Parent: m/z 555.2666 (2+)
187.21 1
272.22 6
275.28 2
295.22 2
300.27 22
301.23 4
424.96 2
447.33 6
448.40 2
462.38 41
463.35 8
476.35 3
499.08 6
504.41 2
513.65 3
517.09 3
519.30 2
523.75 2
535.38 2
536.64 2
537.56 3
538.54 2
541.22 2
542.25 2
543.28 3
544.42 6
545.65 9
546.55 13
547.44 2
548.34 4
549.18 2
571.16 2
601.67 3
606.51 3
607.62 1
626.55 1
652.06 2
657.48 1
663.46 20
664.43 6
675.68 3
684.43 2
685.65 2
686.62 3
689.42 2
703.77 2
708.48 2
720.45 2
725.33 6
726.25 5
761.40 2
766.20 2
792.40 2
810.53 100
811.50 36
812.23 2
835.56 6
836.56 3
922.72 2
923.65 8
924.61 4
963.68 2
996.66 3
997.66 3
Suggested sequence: IWFGSEDQK, 0.99
PTMs: none | Precursor error: -0.2 ppm | Share of listed intensity explained: 59% | Bonds covered: 7 of 8 | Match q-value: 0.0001
Peak identities:
  810.53 y7
  811.50 y7+i
  300.27 b2
  663.46 y6
  546.55 p-H2O²⁺
  664.43 y6+i
  447.33 b3
  835.56 b7
  272.22 a2
  996.66 y8
  836.56 b7+i
  606.51 y5
  997.66 y8+i
  448.40 b3+i
  504.41 b4
  519.30 y4
  275.28 y2
  720.45 b6
  607.62 y5+i

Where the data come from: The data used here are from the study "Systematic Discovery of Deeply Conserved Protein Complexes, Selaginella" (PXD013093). The sample material stems from Selaginella moellendorffii. Experimental condition: run type: fraction series; material: green tissue; extract: native protein extract, size exclusion chromatography; fraction: SEC fraction 26. Digestion enzyme: trypsin. MS instrument: Orbitrap Fusion Lumos. Low-resolution MS/MS; allow 0.5 m/z on fragment masses.